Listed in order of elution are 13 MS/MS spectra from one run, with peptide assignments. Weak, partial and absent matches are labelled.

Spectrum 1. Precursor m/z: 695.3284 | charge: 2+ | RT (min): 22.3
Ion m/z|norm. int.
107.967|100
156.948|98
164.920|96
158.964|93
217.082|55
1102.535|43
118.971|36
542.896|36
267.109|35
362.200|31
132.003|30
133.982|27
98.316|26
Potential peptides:
1. SEAPKEEAGETNK (confidence 0.90)
PTMs: none | Calculated monoisotopic mass: 1388.6420 Da | Backbone bonds with an ion: 3 of 12 | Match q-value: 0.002
Assignments:
362.200: y3
1102.535: y10
217.082: b2

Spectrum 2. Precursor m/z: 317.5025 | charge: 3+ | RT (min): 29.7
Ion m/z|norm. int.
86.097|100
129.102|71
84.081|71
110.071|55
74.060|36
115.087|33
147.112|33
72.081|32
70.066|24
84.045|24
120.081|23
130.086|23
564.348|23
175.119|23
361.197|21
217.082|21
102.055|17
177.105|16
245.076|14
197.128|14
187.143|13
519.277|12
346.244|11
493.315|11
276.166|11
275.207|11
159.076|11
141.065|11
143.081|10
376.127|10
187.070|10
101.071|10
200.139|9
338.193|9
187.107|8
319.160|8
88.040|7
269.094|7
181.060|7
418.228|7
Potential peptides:
1. AADEAFAKK (confidence 0.99)
PTMs: none | Calculated monoisotopic mass: 949.4869 Da | Backbone bonds with an ion: 6 of 8 | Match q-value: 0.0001
Assignments:
147.112: y1
74.060: y1^2
275.207: y2
346.244: y3
493.315: y4
564.348: y5
143.081: b2
129.102: y1-H2O
130.086: y1-NH3
338.193: y6-H2O^2
115.087: a2
84.045: imm E-H2O
84.081: imm K-NH3
88.040: imm D
102.055: imm E
120.081: imm F

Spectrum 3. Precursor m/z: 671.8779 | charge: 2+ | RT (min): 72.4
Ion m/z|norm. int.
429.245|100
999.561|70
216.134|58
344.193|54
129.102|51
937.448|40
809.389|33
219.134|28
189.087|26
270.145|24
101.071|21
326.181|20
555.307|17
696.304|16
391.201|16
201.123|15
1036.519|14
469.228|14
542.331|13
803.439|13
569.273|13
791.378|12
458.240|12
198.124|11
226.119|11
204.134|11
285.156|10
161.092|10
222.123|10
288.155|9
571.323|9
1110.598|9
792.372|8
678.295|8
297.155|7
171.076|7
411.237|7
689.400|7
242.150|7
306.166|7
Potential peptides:
1. SKQPVNFLPQGK (confidence 0.99)
PTMs: none | Calculated monoisotopic mass: 1341.7405 Da | Backbone bonds with an ion: 7 of 11 | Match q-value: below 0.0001
Assignments:
204.134: y2
429.245: y4
542.331: y5
689.400: y6
803.439: y7
999.561: y9
216.134: b2
344.193: b3
129.102: y1-H2O
411.237: y4-H2O
1110.598: y10-NH3
198.124: b2-H2O
326.181: b3-H2O
226.119: int(QP)
458.240: int(PVNF)
571.323: int(PVNFL)
101.071: imm Q

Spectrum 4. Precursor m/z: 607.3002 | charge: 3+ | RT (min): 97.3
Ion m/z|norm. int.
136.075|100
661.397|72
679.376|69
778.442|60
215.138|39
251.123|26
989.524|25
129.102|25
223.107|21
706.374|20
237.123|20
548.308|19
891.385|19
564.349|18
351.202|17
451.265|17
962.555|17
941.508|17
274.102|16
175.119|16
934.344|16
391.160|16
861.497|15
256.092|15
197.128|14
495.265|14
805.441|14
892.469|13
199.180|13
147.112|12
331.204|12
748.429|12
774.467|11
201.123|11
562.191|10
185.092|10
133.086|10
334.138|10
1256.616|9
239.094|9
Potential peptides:
1. ELPSHSEEYSPLLYR (confidence 0.90)
PTMs: none | Calculated monoisotopic mass: 1818.8788 Da | Backbone bonds with an ion: 6 of 14 | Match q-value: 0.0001
Assignments:
175.119: y1
451.265: y3
564.349: y4
661.397: y5
331.204: y5^2
748.429: y6
1256.616: y10
891.385: b8-H2O
215.138: a2
136.075: imm Y

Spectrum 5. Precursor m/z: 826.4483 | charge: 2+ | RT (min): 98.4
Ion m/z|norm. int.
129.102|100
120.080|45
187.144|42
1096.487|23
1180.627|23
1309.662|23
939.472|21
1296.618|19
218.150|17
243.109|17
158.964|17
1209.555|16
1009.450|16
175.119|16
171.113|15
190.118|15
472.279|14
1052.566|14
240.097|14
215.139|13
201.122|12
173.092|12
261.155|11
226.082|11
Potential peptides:
1. TLKEQITTYENLAK (confidence 0.90)
PTMs: none | Calculated monoisotopic mass: 1650.8829 Da | Backbone bonds with an ion: 6 of 13 | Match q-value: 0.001
Assignments:
218.150: y2
939.472: y8
1052.566: y9
1180.627: y10
1309.662: y11
215.139: b2
472.279: b4
129.102: y1-H2O
201.122: y2-NH3
187.144: a2

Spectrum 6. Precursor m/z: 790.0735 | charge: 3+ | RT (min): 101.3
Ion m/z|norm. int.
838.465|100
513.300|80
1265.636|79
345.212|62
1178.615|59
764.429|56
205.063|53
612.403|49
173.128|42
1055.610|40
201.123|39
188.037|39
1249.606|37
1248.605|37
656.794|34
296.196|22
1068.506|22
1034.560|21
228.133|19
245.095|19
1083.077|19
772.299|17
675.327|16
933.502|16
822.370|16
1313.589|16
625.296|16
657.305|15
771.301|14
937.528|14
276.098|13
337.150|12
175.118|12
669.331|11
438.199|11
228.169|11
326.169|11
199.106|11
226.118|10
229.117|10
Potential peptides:
1. GM(+15.99)AELNVQESKVEVPEVPAPTK (confidence 0.90)
PTMs: oxidation on M2 | Calculated monoisotopic mass: 2367.1992 Da | Backbone bonds with an ion: 6 of 21 | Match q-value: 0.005
Assignments:
345.212: y3
513.300: y5
838.465: y8
937.528: y9
205.063: b2
276.098: b3
326.169: int(EVP)

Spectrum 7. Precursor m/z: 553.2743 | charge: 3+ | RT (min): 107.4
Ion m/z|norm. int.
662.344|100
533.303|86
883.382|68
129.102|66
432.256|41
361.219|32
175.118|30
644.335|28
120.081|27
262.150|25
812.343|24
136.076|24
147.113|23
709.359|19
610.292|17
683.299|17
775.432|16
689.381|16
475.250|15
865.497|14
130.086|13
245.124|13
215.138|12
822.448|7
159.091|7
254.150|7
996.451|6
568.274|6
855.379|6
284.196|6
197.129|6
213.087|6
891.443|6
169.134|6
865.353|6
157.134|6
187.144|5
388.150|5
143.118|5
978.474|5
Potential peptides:
1. KEYFDEAIETAVSR (confidence 0.99)
PTMs: none | Calculated monoisotopic mass: 1656.7995 Da | Backbone bonds with an ion: 10 of 13 | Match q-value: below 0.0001
Assignments:
175.118: y1
262.150: y2
361.219: y3
432.256: y4
533.303: y5
662.344: y6
775.432: y7
568.274: b4
683.299: b5
812.343: b6
883.382: b7
996.451: b8
245.124: y2-NH3
644.335: y6-H2O
610.292: y11-H2O^2
120.081: imm F
136.076: imm Y

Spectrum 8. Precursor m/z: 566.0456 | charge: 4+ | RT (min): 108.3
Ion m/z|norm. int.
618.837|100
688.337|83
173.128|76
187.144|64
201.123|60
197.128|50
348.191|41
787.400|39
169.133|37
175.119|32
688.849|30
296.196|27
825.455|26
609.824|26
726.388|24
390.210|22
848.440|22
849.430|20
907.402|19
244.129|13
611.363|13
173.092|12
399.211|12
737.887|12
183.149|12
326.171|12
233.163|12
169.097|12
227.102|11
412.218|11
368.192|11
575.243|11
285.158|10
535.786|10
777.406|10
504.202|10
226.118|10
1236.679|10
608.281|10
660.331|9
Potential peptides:
1. APYGGELVVSAFSGSHQDAIKK (confidence 0.60)
Assignments:
535.786: y10^2
737.887: y14^2
169.097: b2
575.243: b6
688.337: b7
787.400: b8

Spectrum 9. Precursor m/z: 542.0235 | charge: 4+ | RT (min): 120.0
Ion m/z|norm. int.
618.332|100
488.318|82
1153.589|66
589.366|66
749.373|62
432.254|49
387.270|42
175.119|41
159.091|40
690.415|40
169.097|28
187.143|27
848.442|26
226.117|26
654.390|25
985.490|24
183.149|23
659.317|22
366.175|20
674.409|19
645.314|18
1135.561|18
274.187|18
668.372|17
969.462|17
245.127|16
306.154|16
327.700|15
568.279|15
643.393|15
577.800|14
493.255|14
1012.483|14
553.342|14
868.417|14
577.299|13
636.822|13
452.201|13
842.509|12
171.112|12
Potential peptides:
1. KVAC(+45.99)IGAWHPAHVMWSVAR (confidence 0.90)
PTMs: methylthio (MMTS) blocking on C4 | Calculated monoisotopic mass: 2164.0645 Da | Backbone bonds with an ion: 8 of 18 | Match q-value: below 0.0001
Assignments:
175.119: y1
432.254: y4
618.332: y5
749.373: y6
848.442: y7
985.490: y8
493.255: y8^2
1153.589: y10
577.299: y10^2
969.462: y17^2
1012.483: b9
659.317: b12^2
636.822: y11-H2O^2
169.097: int(PA)
171.112: int(VA)
306.154: int(HPA)
452.201: int(GAWH)
159.091: imm W
577.800: y10^2 13C
Probably co-isolated: IDHYKPFYAPAGLTTTLVR/4 at m/z 541.55, with y2 274.187, b3 366.175, y3 387.270, y4 488.318, y5 589.366, y6 690.415, b9 1135.561

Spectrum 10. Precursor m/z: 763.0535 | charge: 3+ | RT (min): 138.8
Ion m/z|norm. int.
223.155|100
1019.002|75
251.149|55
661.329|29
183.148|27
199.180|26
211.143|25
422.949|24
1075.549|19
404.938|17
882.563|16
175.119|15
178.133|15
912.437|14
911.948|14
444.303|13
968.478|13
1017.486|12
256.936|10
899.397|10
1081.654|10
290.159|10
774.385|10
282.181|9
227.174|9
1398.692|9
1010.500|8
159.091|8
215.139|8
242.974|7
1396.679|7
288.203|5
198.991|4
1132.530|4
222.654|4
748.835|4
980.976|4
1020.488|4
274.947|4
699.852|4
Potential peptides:
1. HITLSLWDTAGQEEFDRLR (confidence 0.90)
PTMs: none | Calculated monoisotopic mass: 2286.1393 Da | Backbone bonds with an ion: 8 of 18 | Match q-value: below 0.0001
Assignments:
175.119: y1
288.203: y2
444.303: y3
222.654: y3^2
661.329: y11^2
911.948: y15^2
968.478: y16^2
1019.002: y17^2
1075.549: y18^2
251.149: b2
1132.530: y9-NH3
1010.500: y17-NH3^2
223.155: a2
215.139: int(IT)
159.091: imm W

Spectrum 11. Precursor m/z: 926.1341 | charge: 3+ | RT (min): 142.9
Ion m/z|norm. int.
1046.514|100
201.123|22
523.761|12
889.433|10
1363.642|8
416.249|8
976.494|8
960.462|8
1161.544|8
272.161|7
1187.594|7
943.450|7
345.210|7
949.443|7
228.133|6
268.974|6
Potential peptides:
1. SLATSGDSLGAVQLLTTDPPYSADAPTK (confidence 0.90)
PTMs: none | Calculated monoisotopic mass: 2775.3814 Da | Backbone bonds with an ion: 10 of 27 | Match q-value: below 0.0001
Assignments:
345.210: y3
416.249: y4
1046.514: y10
523.761: y10^2
1161.544: y11
1363.642: y13
201.123: b2
272.161: b3
889.433: b10
960.462: b11
1187.594: b13
228.133: int(VQ)

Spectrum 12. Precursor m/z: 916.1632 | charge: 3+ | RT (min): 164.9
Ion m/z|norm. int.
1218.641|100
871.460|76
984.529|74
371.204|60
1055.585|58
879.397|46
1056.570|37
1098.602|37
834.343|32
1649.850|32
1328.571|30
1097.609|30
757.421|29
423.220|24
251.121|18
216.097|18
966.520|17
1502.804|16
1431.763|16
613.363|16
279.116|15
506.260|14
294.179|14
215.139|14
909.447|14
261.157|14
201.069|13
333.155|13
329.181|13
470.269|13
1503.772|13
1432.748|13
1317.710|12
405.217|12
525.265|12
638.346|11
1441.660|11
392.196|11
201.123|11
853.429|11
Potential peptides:
1. EPLTTTDLILFANVYALNSSLVHSK (confidence 0.90)
PTMs: none | Calculated monoisotopic mass: 2745.4589 Da | Backbone bonds with an ion: 11 of 24 | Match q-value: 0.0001
Assignments:
371.204: y3
470.269: y4
757.421: y7
871.460: y8
1055.585: y10
1218.641: y11
1317.710: y12
1431.763: y13
1502.804: y14
1649.850: y15
984.529: b9
1097.609: b10
423.220: b4-H2O
853.429: b8-H2O
966.520: b9-H2O
201.123: int(SL)
215.139: int(LT)
261.157: int(LF)
333.155: int(FAN)

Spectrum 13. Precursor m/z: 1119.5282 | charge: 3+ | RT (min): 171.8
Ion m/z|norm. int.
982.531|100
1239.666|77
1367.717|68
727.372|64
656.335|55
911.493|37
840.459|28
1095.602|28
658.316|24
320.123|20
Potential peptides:
1. GFDVGTVMSMLSGSGGGSQSM(+15.99)GASGLAALASQFFK (confidence 0.35)
2. GFDVGTVMSM(+15.99)LSGSGGGSQSMGASGLAALASQFFK (confidence 0.35)
3. GFDVGTVM(+15.99)SMLSGSGGGSQSMGASGLAALASQFFK (confidence 0.20)
These differ only in where the modification sits.
Assignments for the leading candidate:
656.335: y5
727.372: y6
840.459: y7
911.493: y8
982.531: y9
1095.602: y10
1239.666: y12
1367.717: y14
320.123: b3
658.316: b7-H2O

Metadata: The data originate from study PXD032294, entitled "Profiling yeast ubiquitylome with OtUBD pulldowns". Biological source: Saccharomyces cerevisiae. Sample details: material: whole cell lysate, affinity pulldown eluate; medium: YPD; time: mid-exponential phase. The proteins were cleaved with trypsin. Measured on Q Exactive.